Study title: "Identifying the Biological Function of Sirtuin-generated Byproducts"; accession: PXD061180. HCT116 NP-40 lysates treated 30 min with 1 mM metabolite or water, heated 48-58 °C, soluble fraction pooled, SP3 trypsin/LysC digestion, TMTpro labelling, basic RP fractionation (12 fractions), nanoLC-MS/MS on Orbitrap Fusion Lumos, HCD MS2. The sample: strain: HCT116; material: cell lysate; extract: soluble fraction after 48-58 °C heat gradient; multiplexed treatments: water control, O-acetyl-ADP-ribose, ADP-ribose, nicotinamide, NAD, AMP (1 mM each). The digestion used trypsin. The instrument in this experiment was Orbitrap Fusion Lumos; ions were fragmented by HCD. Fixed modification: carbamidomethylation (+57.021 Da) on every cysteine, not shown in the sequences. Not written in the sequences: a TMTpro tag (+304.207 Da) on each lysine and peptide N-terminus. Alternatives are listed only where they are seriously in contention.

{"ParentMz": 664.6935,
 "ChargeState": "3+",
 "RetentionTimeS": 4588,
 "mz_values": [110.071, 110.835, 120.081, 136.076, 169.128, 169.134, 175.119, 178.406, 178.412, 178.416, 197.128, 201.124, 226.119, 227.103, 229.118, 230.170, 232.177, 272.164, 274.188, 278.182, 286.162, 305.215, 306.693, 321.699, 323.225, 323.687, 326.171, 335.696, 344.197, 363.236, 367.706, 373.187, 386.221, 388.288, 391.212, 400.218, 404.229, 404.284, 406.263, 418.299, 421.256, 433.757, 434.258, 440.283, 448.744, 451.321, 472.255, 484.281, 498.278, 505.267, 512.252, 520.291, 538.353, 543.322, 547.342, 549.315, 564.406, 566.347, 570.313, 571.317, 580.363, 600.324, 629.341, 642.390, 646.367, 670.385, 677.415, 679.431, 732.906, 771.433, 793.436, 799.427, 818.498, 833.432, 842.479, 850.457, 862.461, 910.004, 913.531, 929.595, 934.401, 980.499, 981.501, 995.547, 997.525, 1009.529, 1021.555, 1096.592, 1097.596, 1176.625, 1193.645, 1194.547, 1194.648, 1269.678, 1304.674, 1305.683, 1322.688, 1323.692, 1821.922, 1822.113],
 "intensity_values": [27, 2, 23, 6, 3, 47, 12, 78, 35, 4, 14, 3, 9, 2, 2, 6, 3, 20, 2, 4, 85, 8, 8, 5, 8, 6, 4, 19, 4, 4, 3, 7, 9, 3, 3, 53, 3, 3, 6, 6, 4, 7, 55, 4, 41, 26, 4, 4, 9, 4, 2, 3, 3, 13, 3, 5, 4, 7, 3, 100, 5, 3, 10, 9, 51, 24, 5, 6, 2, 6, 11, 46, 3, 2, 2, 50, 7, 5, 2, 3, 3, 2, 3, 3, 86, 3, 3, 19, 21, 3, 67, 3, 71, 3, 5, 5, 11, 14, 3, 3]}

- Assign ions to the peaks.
  175.12 y1; 274.19 y2; 421.26 y3; 549.32 y4; 646.37 y5; 323.69 y5++; 793.44 y6; 850.46 y7; 997.53 y8; 1096.59 y9; 1193.65 y10; 1322.69 y11; 434.26 b1; 571.32 b2; 286.16 b2++; 670.39 b3; 335.70 b3++; 799.43 b4; 400.22 b4++; 448.74 b5++; 995.55 b6; 498.28 b6++; 600.32 b8++; 404.23 y3-NH3; 629.34 y5-NH3; 833.43 y7-NH3; 980.50 y8-NH3; 1176.63 y10-NH3; 1304.67 y11-H2O; 391.21 b4-H2O++; 406.26 a1; 543.32 a2; 642.39 a3; 771.43 a4; 169.13 int. PV-CO; 197.13 int. PV; 201.12 int. VE-CO; 226.12 int. PQ; 227.10 int. EP; 229.12 int. VE; 326.17 int. VEP; 344.20 int. PVF; 373.19 int. FPQ; 472.26 int. PQFV; 110.07 Imm-H; 120.08 Imm-F; 305.22 whole tag; 981.50 y8-NH3 M+1; 1097.60 y9 M+1; 1194.65 y10 M+1; 1305.68 y11-H2O M+1; 1323.69 y11 M+1

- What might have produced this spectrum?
  EHVEPVFGFPQFVR (99%)